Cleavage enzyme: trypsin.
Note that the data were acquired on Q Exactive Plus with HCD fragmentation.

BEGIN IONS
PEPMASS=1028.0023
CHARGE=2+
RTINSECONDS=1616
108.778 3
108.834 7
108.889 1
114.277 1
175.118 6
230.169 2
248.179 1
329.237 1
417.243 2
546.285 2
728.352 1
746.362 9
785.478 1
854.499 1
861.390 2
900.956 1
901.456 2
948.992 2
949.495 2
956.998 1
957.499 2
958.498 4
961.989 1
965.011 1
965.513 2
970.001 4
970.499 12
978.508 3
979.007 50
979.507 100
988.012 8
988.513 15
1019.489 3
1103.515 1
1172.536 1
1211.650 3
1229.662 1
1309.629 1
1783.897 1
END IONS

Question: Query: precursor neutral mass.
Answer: 2053.990 Da, where the mass equals 2 times (m/z − 1.00728).

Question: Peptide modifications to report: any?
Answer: Yes, specifically a TMT 6/10/11-plex tag on the N-terminus and phosphorylation on S6.

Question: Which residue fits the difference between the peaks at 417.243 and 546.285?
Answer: For a gap of 129.042, the match is glutamate (E), with residue mass 129.043.

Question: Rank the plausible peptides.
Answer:
1) [+229.1629]-VTAQRS[+79.9663]IEDAEEIER (99%)

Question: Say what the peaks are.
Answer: y1 = 175.118, whole tag = 230.169, b1 = 329.237, y3 = 417.243, y4 = 546.285, y6-H2O = 728.352, y6 = 746.362, b5 = 785.478, b6-H3PO4 = 854.499, y7 = 861.390, precursor-H3PO4++ = 979.007, precursor-H3PO4++ iso1 = 979.507, precursor-NH3++ = 1019.489, y9 = 1103.515, y10-H3PO4 = 1172.536, b9-H3PO4 = 1211.650, b9 = 1309.629

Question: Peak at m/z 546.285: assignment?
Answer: Ion: y4. m/z: 546.285. Corresponds to the last 4 residues (EIER), charge 1+.